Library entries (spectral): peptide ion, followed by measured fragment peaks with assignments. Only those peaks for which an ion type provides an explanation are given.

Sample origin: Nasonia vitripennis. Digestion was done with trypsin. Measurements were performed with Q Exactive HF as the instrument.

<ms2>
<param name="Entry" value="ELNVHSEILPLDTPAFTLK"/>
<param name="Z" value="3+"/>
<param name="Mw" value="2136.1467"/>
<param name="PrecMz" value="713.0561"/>
<data>
<pt m_z="147.113" i="21" assignment="y1"/>
<pt m_z="215.139" i="26" assignment="a2"/>
<pt m_z="243.134" i="18" assignment="b2"/>
<pt m_z="326.171" i="27" assignment="int(PLD)"/>
<pt m_z="332.159" i="50" assignment="b6-NH3^2"/>
<pt m_z="542.807" i="13" assignment="y10-H2O^2"/>
<pt m_z="551.810" i="39" assignment="y10^2"/>
<pt m_z="593.300" i="8" assignment="b5"/>
<pt m_z="676.403" i="51" assignment="y6"/>
<pt m_z="680.337" i="16" assignment="b6"/>
<pt m_z="777.453" i="32" assignment="y7"/>
<pt m_z="791.367" i="38" assignment="b7-H2O"/>
<pt m_z="809.376" i="54" assignment="b7"/>
<pt m_z="892.478" i="70" assignment="y8"/>
<pt m_z="894.469" i="16" assignment="a8"/>
<pt m_z="904.460" i="36" assignment="b8-H2O"/>
<pt m_z="922.461" i="100" assignment="b8"/>
<pt m_z="1005.554" i="29" assignment="y9"/>
<pt m_z="1017.537" i="15" assignment="b9-H2O"/>
<pt m_z="1018.524" i="16" assignment="b9-NH3"/>
<pt m_z="1035.547" i="59" assignment="b9"/>
<pt m_z="1102.616" i="77" assignment="y10"/>
</data>
</ms2>
Estimated confidence: 99%

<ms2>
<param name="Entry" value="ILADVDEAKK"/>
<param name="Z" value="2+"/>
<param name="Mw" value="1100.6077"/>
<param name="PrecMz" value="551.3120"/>
<data>
<pt m_z="84.045" i="5" assignment="immonium E-H2O"/>
<pt m_z="84.081" i="17" assignment="immonium K-NH3"/>
<pt m_z="86.097" i="100" assignment="immonium L/I"/>
<pt m_z="102.055" i="5" assignment="immonium E"/>
<pt m_z="129.102" i="55" assignment="y1-H2O"/>
<pt m_z="130.087" i="6" assignment="y1-NH3"/>
<pt m_z="147.113" i="15" assignment="y1"/>
<pt m_z="157.133" i="5" assignment="int(LA-CO)"/>
<pt m_z="185.128" i="4" assignment="int(LA)"/>
<pt m_z="199.180" i="87" assignment="a2"/>
<pt m_z="200.140" i="4" assignment="int(AK)"/>
<pt m_z="227.175" i="42" assignment="b2"/>
<pt m_z="257.197" i="3" assignment="y2-H2O"/>
<pt m_z="275.207" i="6" assignment="y2"/>
<pt m_z="298.210" i="4" assignment="b3"/>
<pt m_z="300.155" i="3" assignment="int(LAD)"/>
<pt m_z="316.113" i="3" assignment="int(DEA)"/>
<pt m_z="346.245" i="7" assignment="y3"/>
<pt m_z="438.228" i="7" assignment="y8^2"/>
<pt m_z="475.291" i="6" assignment="y4"/>
<pt m_z="494.770" i="12" assignment="y9^2"/>
<pt m_z="542.308" i="4" assignment="precursor-H2O^2"/>
<pt m_z="542.797" i="3" assignment="precursor-NH3^2"/>
<pt m_z="590.314" i="8" assignment="y5"/>
<pt m_z="689.385" i="13" assignment="y6"/>
<pt m_z="804.409" i="17" assignment="y7"/>
<pt m_z="857.442" i="4" assignment="y8-H2O"/>
<pt m_z="875.446" i="76" assignment="y8"/>
<pt m_z="988.528" i="13" assignment="y9"/>
</data>
</ms2>
Estimated confidence: 99%

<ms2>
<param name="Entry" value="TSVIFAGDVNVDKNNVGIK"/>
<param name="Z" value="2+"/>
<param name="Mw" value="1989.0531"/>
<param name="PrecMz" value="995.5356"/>
<data>
<pt m_z="147.112" i="15" assignment="y1"/>
<pt m_z="189.087" i="14" assignment="b2"/>
<pt m_z="261.159" i="12" assignment="int(IF)"/>
<pt m_z="270.144" i="100" assignment="b3-H2O"/>
<pt m_z="288.155" i="88" assignment="b3"/>
<pt m_z="317.217" i="34" assignment="y3"/>
<pt m_z="373.243" i="18" assignment="a4"/>
<pt m_z="383.231" i="7" assignment="b4-H2O"/>
<pt m_z="401.238" i="41" assignment="b4"/>
<pt m_z="416.285" i="10" assignment="y4"/>
<pt m_z="548.307" i="11" assignment="b5"/>
<pt m_z="601.335" i="14" assignment="b6-H2O"/>
<pt m_z="619.344" i="7" assignment="b6"/>
<pt m_z="644.372" i="19" assignment="y6"/>
<pt m_z="686.364" i="14" assignment="y13^2"/>
<pt m_z="721.881" i="17" assignment="y14^2"/>
<pt m_z="772.467" i="29" assignment="y7"/>
<pt m_z="791.394" i="8" assignment="b8"/>
<pt m_z="795.417" i="38" assignment="y15^2"/>
<pt m_z="851.958" i="27" assignment="y16^2"/>
<pt m_z="887.496" i="32" assignment="y8"/>
<pt m_z="901.492" i="12" assignment="y17^2"/>
<pt m_z="987.018" i="19" assignment="precursor-NH3^2"/>
<pt m_z="1083.585" i="7" assignment="y10-NH3"/>
<pt m_z="1100.606" i="44" assignment="y10"/>
<pt m_z="1199.671" i="30" assignment="y11"/>
<pt m_z="1314.698" i="22" assignment="y12"/>
<pt m_z="1354.693" i="15" assignment="y13-NH3"/>
<pt m_z="1371.720" i="88" assignment="y13"/>
<pt m_z="1425.732" i="13" assignment="y14-NH3"/>
<pt m_z="1442.756" i="73" assignment="y14"/>
<pt m_z="1572.797" i="16" assignment="y15-NH3"/>
<pt m_z="1589.825" i="70" assignment="y15"/>
<pt m_z="1702.913" i="12" assignment="y16"/>
</data>
</ms2>
Estimated confidence: 99%

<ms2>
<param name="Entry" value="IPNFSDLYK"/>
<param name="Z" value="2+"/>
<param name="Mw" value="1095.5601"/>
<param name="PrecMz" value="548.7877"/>
<data>
<pt m_z="84.081" i="16" assignment="immonium K-NH3"/>
<pt m_z="86.097" i="100" assignment="immonium L/I"/>
<pt m_z="87.056" i="5" assignment="immonium N"/>
<pt m_z="88.040" i="6" assignment="immonium D"/>
<pt m_z="120.081" i="55" assignment="immonium F"/>
<pt m_z="129.102" i="29" assignment="y1-H2O"/>
<pt m_z="130.086" i="9" assignment="y1-NH3"/>
<pt m_z="136.075" i="21" assignment="immonium Y"/>
<pt m_z="147.112" i="21" assignment="y1"/>
<pt m_z="183.148" i="9" assignment="a2"/>
<pt m_z="184.107" i="3" assignment="int(PN-CO)"/>
<pt m_z="201.123" i="6" assignment="int(DL-CO)"/>
<pt m_z="211.144" i="4" assignment="b2"/>
<pt m_z="212.103" i="13" assignment="int(PN)"/>
<pt m_z="229.118" i="3" assignment="int(DL)"/>
<pt m_z="292.165" i="2" assignment="y2-H2O"/>
<pt m_z="310.173" i="7" assignment="y2"/>
<pt m_z="359.169" i="3" assignment="int(PNF)"/>
<pt m_z="423.257" i="6" assignment="y3"/>
<pt m_z="483.732" i="8" assignment="y8-NH3^2"/>
<pt m_z="492.244" i="46" assignment="y8^2"/>
<pt m_z="561.227" i="3" assignment="int(PNFSD)"/>
<pt m_z="625.314" i="6" assignment="y5"/>
<pt m_z="772.384" i="14" assignment="y6"/>
<pt m_z="886.429" i="19" assignment="y7"/>
<pt m_z="983.480" i="10" assignment="y8"/>
</data>
</ms2>
Estimated confidence: 99%

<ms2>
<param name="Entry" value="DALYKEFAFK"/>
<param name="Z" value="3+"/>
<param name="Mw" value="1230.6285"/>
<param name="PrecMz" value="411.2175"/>
<data>
<pt m_z="86.097" i="82" assignment="immonium L/I"/>
<pt m_z="88.040" i="10" assignment="a1"/>
<pt m_z="120.081" i="63" assignment="immonium F"/>
<pt m_z="129.102" i="81" assignment="y1-H2O"/>
<pt m_z="130.086" i="17" assignment="y1-NH3"/>
<pt m_z="136.076" i="52" assignment="immonium Y"/>
<pt m_z="147.113" i="33" assignment="y1"/>
<pt m_z="157.133" i="14" assignment="int(AL-CO)"/>
<pt m_z="159.076" i="100" assignment="a2"/>
<pt m_z="185.128" i="6" assignment="int(AL)"/>
<pt m_z="187.071" i="27" assignment="b2"/>
<pt m_z="277.154" i="6" assignment="y2-NH3"/>
<pt m_z="292.165" i="8" assignment="int(YK)"/>
<pt m_z="294.180" i="14" assignment="y2"/>
<pt m_z="330.142" i="2" assignment="int(EFA-H2O)"/>
<pt m_z="348.155" i="5" assignment="int(EFA)"/>
<pt m_z="365.218" i="12" assignment="y3"/>
<pt m_z="376.703" i="5" assignment="y6-NH3^2"/>
<pt m_z="385.215" i="9" assignment="y6^2"/>
<pt m_z="458.235" i="2" assignment="y7-NH3^2"/>
<pt m_z="466.748" i="25" assignment="y7^2"/>
<pt m_z="512.285" i="15" assignment="y4"/>
<pt m_z="523.291" i="12" assignment="y8^2"/>
<pt m_z="623.320" i="10" assignment="y5-H2O"/>
<pt m_z="641.330" i="31" assignment="y5"/>
<pt m_z="769.424" i="31" assignment="y6"/>
<pt m_z="932.487" i="12" assignment="y7"/>
</data>
</ms2>
Estimated confidence: 99%

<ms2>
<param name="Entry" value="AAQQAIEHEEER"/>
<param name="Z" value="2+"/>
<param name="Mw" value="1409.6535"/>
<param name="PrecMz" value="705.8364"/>
<data>
<pt m_z="101.071" i="44" assignment="immonium Q"/>
<pt m_z="110.072" i="6" assignment="immonium H"/>
<pt m_z="115.087" i="18" assignment="a2"/>
<pt m_z="143.081" i="33" assignment="b2"/>
<pt m_z="175.118" i="33" assignment="y1"/>
<pt m_z="200.103" i="16" assignment="int(AQ)"/>
<pt m_z="243.144" i="4" assignment="a3"/>
<pt m_z="257.124" i="23" assignment="int(QQ)"/>
<pt m_z="271.140" i="33" assignment="b3"/>
<pt m_z="304.161" i="38" assignment="y2"/>
<pt m_z="328.160" i="9" assignment="int(AQQ)"/>
<pt m_z="382.171" i="16" assignment="b4-NH3"/>
<pt m_z="399.200" i="19" assignment="b4"/>
<pt m_z="433.203" i="6" assignment="y3"/>
<pt m_z="470.234" i="28" assignment="b5"/>
<pt m_z="506.739" i="7" assignment="y8^2"/>
<pt m_z="561.758" i="6" assignment="y9-H2O^2"/>
<pt m_z="562.250" i="43" assignment="y4"/>
<pt m_z="570.766" i="7" assignment="y9^2"/>
<pt m_z="625.792" i="35" assignment="y10-H2O^2"/>
<pt m_z="626.288" i="62" assignment="y10-NH3^2"/>
<pt m_z="634.798" i="7" assignment="y10^2"/>
<pt m_z="670.308" i="20" assignment="y11^2"/>
<pt m_z="697.326" i="17" assignment="precursor-NH3^2"/>
<pt m_z="699.303" i="60" assignment="y5"/>
<pt m_z="810.330" i="6" assignment="y6-H2O"/>
<pt m_z="828.348" i="87" assignment="y6"/>
<pt m_z="941.428" i="68" assignment="y7"/>
<pt m_z="1012.472" i="100" assignment="y8"/>
<pt m_z="1107.511" i="5" assignment="b10"/>
<pt m_z="1123.498" i="17" assignment="y9-NH3"/>
<pt m_z="1140.543" i="38" assignment="y9"/>
</data>
</ms2>
Estimated confidence: 99%